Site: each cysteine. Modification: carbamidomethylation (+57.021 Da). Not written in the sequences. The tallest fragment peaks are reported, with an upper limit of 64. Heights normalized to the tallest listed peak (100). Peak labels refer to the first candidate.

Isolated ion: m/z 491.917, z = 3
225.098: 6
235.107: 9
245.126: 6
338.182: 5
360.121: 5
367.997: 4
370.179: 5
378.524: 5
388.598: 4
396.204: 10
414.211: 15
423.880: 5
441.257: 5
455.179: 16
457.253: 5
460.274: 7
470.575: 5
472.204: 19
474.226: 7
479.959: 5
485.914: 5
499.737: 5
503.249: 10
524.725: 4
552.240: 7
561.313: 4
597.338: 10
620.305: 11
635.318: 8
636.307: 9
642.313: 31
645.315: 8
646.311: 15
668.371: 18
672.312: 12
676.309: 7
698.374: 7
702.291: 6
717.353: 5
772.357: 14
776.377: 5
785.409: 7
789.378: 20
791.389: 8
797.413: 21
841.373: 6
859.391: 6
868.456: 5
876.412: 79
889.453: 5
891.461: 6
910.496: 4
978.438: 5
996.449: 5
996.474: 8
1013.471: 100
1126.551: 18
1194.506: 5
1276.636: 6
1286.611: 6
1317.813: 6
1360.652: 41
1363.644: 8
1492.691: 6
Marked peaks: 1013.47 (y8), 876.41 (y7), 1360.65 (y11), 642.31 (y5), 789.38 (y6), 472.20 (y3), 1126.55 (y9), 455.18 (y3-NH3), 414.21 (int(YIH)), 772.36 (y6-NH3), 672.31 (y11-NH3^2+), 636.31 (y10-H2O^2+), 235.11 (int(AY)), 645.32 (y10^2+), 859.39 (y7-NH3), 225.10 (int(HS)), 338.18 (int(IHS)), 996.45 (y8-NH3), 485.91 (p-H2O^3+), 889.45 (b8)
Leading candidate: LAYIHSFGICHR (prob. 0.99)
Formula: C67H100N20O16S; Theoretical neutral mass: 1472.7347 Da; Share of listed intensity explained: 58%; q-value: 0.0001; From protein: Glycogen synthase kinase-3 beta (Gsk3b, Q9WV60); Protein positions: 169-180; Taxon: Mus musculus

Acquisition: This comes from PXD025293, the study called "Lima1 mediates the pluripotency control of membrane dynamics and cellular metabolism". The sample derives from Mus musculus. Cleavage enzyme: trypsin. Data acquired on timsTOF Pro. Note that fragments of known charge are reported as if singly charged.